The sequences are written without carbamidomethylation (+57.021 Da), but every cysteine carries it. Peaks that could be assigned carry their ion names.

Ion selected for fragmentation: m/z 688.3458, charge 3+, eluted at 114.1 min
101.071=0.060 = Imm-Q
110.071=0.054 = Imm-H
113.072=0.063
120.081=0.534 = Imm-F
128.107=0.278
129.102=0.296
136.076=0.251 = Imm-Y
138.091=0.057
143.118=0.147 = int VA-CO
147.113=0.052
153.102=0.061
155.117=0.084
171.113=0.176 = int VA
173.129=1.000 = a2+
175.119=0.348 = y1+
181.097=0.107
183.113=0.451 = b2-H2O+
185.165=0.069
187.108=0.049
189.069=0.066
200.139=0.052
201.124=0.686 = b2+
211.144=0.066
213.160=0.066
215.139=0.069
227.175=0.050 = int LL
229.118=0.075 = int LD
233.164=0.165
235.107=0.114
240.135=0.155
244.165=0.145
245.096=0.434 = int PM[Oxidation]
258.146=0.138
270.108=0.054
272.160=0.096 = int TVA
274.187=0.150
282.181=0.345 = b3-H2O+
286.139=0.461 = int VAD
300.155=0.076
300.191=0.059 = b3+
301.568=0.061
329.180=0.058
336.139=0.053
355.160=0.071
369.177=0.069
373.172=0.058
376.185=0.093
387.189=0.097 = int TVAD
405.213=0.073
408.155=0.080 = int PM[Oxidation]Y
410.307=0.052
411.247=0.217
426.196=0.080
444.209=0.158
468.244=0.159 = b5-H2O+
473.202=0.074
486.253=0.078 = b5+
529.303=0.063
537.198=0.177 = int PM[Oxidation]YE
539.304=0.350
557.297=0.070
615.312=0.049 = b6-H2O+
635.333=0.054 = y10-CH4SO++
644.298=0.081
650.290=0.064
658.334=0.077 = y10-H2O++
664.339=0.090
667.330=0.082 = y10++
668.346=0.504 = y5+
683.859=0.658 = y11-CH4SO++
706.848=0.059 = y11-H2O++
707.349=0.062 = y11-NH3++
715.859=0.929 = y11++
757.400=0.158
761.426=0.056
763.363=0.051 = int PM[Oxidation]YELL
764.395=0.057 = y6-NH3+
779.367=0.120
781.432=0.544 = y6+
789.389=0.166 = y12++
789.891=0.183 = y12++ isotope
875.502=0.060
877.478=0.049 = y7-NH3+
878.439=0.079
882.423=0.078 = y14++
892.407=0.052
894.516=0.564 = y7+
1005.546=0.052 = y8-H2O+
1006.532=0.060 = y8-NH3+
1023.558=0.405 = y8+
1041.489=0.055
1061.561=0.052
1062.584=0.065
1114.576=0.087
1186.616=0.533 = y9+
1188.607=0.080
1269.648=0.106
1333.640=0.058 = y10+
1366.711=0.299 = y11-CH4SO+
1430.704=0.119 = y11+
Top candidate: VTVADFPM[Oxidation]YELLDQHIR, probability 0.99
Mods: oxidation on M8 | Formula: C93H143N23O28S | Error: -1.8 ppm | Cleavages seen: 11 of 16 | Neutral mass: 2062.016 Da

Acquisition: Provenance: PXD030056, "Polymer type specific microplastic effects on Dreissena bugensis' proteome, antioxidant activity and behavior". The sample comes from Dreissena rostriformis bugensis. Sample details: material: digestive gland. The digest was prepared with trypsin. Spectra from Q Exactive HF-X.